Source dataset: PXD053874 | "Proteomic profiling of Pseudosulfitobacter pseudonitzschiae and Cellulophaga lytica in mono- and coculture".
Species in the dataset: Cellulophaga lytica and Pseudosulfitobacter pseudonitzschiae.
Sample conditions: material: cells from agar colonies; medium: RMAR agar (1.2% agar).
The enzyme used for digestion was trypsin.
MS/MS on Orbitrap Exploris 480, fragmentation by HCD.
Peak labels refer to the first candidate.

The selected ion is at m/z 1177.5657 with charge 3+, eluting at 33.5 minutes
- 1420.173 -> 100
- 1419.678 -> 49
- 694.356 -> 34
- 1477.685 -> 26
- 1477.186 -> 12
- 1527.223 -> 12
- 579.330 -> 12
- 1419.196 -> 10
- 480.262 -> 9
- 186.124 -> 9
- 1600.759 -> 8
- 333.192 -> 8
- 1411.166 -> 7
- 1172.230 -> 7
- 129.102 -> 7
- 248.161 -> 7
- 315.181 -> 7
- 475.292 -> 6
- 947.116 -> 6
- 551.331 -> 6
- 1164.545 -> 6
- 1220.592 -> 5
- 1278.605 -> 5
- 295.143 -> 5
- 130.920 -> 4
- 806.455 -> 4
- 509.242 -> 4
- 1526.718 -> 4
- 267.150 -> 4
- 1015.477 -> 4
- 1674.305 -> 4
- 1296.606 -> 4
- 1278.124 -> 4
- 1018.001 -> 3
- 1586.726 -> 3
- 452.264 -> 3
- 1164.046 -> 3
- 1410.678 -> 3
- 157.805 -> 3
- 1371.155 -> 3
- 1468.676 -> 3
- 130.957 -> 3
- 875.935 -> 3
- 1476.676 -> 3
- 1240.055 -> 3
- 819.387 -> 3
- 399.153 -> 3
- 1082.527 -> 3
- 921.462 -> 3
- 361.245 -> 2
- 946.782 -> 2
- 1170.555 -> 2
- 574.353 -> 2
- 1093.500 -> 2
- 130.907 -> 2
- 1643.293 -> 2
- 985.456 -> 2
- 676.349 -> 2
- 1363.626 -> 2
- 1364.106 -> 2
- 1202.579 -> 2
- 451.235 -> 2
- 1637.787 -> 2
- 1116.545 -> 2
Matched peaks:
y1-H2O 129.102
b2 186.124
y2 248.161
b3-H2O 315.181
b3 333.192
y3 361.245
int DPGE 399.153
a4 452.264
y4 475.292
b4 480.262
int FFVD 509.242
a5 551.331
y5 574.353
b5 579.330
b6-H2O 676.349
b6 694.356
y7 806.455
y8 921.462
b24-H2O(2+) 1296.606
y27(2+) 1476.676
Hits:
- GKFFVDPGEDIYEGQVIGENSRGDDMTVNITK | very likely, 90%
Modifications: none; Intensity explained: 28%; Protein match: Large ribosomal subunit assembly factor BipA (bipA, F0RG99); Order not fixed by the main ion series: G1-K2, P7-D24, M26-T27, T31-K32